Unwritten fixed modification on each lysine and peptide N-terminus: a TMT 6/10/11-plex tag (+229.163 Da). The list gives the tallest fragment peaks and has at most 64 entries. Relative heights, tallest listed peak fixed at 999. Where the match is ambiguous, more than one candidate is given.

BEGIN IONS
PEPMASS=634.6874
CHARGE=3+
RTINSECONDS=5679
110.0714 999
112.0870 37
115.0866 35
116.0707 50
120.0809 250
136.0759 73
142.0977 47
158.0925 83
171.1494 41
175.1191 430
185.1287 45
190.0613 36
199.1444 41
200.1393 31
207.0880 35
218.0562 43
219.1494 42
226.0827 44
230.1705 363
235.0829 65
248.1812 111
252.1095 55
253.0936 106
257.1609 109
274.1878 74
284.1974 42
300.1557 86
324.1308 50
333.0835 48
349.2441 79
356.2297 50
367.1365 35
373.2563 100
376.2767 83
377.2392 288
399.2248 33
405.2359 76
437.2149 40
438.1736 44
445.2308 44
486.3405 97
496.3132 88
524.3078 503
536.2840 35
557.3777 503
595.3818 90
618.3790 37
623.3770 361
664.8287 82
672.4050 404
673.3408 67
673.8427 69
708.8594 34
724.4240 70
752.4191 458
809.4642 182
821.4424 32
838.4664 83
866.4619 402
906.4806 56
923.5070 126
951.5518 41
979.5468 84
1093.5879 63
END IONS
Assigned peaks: 110.0714 immonium H | 112.0870 immonium R-NH3 | 120.0809 immonium F | 158.0925 y1-NH3 | 171.1494 internal VV-CO | 175.1191 y1 | 185.1287 internal AI | 199.1444 internal VV | 230.1705 tag ion | 252.1095 internal NH | 253.0936 internal HD | 257.1609 y2-NH3 | 274.1878 y2 | 284.1974 internal AIV | 300.1557 internal DAI | 324.1308 internal HDA | 349.2441 a1 | 356.2297 y3-NH3 | 367.1365 internal NHD | 373.2563 y3 | 377.2392 b1 | 399.2248 internal DAIV | 405.2359 y7^2 | 437.2149 internal HDAI | 438.1736 internal NHDA | 486.3405 y4 | 496.3132 a2 | 524.3078 b2 | 557.3777 y5 | 595.3818 a3 | 623.3770 b3 | 664.8287 b9-NH3^2 | 672.4050 y6 | 673.3408 b9^2 | 673.8427 b9^2 M+1 | 708.8594 b10^2 | 724.4240 a4 | 752.4191 b4 | 809.4642 y7 | 838.4664 a5 | 866.4619 b5 | 906.4806 y8-NH3 | 923.5070 y8 | 951.5518 a6 | 979.5468 b6 | 1093.5879 b7
Possible identities: {"FFVENLNHDAIVVR": 0.99}
Elemental formula: C85[13C]4H137N22[15N]O23
Monoisotopic mass: 1901.0362 Da
Bonds covered: 13 of 13
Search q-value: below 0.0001
Source protein: Proteasome activator complex subunit 4 (PSME4, Q14997)
Species: Homo sapiens
Precursor neutral mass: 1901.040 Da
Order not fixed by the main ion series: none

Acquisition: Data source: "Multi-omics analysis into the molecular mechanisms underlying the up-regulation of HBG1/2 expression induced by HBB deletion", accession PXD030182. This one is from Homo sapiens. Sample conditions: strain: HUDEP2; material: cells; mixed conditions: wild type and HBB knockout. Peptides were produced with trypsin as the protease. The mass spectrometer used was LTQ Orbitrap, with HCD as the fragmentation method.